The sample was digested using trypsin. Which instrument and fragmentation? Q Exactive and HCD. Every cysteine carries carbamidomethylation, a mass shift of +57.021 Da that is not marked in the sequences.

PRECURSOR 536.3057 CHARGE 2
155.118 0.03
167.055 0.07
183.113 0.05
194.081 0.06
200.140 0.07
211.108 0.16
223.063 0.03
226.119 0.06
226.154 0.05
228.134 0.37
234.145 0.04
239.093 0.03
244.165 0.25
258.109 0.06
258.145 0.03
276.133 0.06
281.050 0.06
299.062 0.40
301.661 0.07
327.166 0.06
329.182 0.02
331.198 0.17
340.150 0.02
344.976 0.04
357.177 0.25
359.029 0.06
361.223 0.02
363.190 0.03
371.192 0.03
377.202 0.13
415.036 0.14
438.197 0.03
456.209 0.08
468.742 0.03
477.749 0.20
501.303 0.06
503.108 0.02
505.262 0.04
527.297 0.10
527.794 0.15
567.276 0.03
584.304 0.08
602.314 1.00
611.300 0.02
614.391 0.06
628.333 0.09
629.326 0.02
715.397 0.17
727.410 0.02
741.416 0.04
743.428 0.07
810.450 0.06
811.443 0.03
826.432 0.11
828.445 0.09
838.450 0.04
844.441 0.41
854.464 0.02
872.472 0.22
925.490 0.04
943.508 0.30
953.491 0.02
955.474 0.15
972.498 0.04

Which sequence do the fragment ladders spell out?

With a charge of 2+, the precursor at m/z 536.3057 amounts to 1070.597 Da as a neutral molecule.

The y ions, taken from the C-terminus, build up from water plus a proton (19.018):
y2 244.165: +225.147 = possibly K + P (order not shown)
y3 331.198: +87.033 = S
y5 501.303: +170.105 = possibly A + V, or G + L/I (order not shown)
y6 614.391: +113.088 = L/I
y7 743.428: +129.037 = E
y8 872.472: +129.044 = E
y9 943.508: +71.036 = A
Spacing between the final y ion and MH+: 128.10 = K

b ions, from the N-terminus, starting at a proton (1.007):
b2 200.140: +199.133 = possibly A + K (order not shown)
b3 329.182: +129.042 = E
b? 628.333: +299.151 = possibly L/I + W (order not shown)
b? 741.416: +113.083 = L/I
b? 828.445: +87.029 = S
b? 925.490: +97.045 = P
From the last b ion to the whole peptide (MH+ - H2O): 128.10 = K

From b 628.333, y 501.303 and the neutral mass: 57.02 = G

Match: KAEELGISPK, calculated mass 1070.597 Da. The steps do not tell L from I, so the letters chosen there are not shown by the ladders.

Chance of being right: 99%
Fragment ions: {"b2-NH3": 183.11, "b2": 200.14, "y2-H2O": 226.15, "y2": 244.17, "GIS internal": 258.15, "b3": 329.18, "y3": 331.20, "y5": 501.30, "p-H2O++": 527.30, "p-NH3++": 527.79, "b6-NH3": 611.30, "y6": 614.39, "b6": 628.33, "b7": 741.42, "y7": 743.43, "b8": 828.45, "y8-H2O": 854.46, "y8": 872.47, "b9": 925.49, "y9": 943.51}
Further peaks fit a co-eluting peptide: VQEIPQTEK [z=2] - b2 228.13, b3 357.18, y3 377.20, y4 505.26, y5 602.31, y6 715.40, y7 844.44, y8 972.50